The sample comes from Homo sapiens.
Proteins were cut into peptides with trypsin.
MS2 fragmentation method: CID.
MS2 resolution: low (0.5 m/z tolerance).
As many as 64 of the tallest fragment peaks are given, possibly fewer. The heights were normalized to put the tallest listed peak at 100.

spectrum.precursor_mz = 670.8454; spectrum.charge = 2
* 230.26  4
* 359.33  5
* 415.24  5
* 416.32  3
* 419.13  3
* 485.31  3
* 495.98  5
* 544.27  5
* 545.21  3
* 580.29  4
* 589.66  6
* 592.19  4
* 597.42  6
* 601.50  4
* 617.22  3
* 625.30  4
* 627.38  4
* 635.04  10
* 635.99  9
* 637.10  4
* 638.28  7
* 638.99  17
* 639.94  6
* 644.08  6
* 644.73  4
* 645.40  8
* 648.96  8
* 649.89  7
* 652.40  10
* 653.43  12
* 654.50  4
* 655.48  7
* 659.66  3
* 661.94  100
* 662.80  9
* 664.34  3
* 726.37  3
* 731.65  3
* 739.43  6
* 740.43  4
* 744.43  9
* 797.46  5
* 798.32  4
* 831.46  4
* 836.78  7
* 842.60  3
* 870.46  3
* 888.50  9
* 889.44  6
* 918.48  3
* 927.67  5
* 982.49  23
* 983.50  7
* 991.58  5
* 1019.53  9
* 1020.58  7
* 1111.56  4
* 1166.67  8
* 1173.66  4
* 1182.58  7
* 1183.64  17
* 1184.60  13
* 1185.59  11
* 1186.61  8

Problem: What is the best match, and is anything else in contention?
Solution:
#1 [+229.1629]-EGQTVSGMFR - 99%

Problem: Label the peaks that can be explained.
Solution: b1 = 359.33 | b3 = 544.27 | y5-NH3 = 580.29 | y5 = 597.42 | b4-H2O = 627.38 | b4 = 645.40 | prec-H2O^2 = 661.94 | b5-H2O = 726.37 | b5 = 744.43 | y7 = 797.46 | b6 = 831.46 | b7-H2O = 870.46 | b7 = 888.50 | b7 iso1 = 889.44 | y9 = 982.49 | y9 iso1 = 983.50 | a8 = 991.58 | b8 = 1019.53 | b8 iso1 = 1020.58 | b9 = 1166.67

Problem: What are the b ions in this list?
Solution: b1, b3, b4, b5, b6, b7, b8 and b9.

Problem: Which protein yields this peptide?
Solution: Paraneoplastic antigen Ma2 (PNMA2, Q9UL42), residues 113 to 122.

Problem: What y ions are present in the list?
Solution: y5, y7 and y9.

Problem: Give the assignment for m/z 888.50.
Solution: You are looking at b7 at m/z 888.50, which corresponds to the first 7 residues (EGQTVSG), charge 1+.